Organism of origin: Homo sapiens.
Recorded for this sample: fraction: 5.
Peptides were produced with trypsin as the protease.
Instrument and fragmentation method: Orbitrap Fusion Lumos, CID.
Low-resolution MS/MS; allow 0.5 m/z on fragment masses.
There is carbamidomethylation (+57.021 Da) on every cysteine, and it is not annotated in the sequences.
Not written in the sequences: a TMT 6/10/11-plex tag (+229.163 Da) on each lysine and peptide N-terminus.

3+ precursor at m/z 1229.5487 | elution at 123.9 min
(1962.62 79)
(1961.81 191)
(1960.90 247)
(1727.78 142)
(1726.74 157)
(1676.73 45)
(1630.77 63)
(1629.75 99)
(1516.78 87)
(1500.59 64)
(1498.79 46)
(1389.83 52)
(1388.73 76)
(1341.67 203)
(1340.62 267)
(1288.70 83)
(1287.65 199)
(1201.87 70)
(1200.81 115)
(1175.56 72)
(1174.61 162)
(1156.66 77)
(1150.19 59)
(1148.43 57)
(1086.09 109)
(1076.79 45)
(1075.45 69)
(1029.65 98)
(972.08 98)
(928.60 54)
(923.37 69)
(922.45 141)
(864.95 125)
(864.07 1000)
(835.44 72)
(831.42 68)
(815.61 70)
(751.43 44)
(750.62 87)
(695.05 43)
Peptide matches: {"NDGDSIEDVLTQIDSEPECPSSFSSADNLCR": "99%"}
Modified residues: only the fixed ones; Error: +1.2 ppm; Explained intensity: 87%; Protein's organism: Homo sapiens
Matched peaks: 695.05 -> b11^2; 831.42 -> b6; 835.44 -> y7; 864.07 -> y15^2; 922.45 -> y8; 923.37 -> y8 isotope; 928.60 -> y16^2; 972.08 -> y17^2 or b16-18^2; 1029.65 -> y18^2 or b17^2; 1075.45 -> b8; 1086.09 -> y19^2; 1150.19 -> y20^2; 1174.61 -> b9; 1175.56 -> b9 isotope; 1200.81 -> y21^2; 1287.65 -> b10; 1288.70 -> b10 isotope; 1340.62 -> y12; 1341.67 -> y12 isotope; 1388.73 -> b11; 1389.83 -> b11 isotope; 1498.79 -> b12-18; 1500.59 -> y13; 1516.78 -> b12; 1629.75 -> y14; 1630.77 -> y14 isotope; 1676.73 -> b29^2; 1726.74 -> y15; 1727.78 -> y15 isotope; 1960.90 -> b16; 1961.81 -> b16 isotope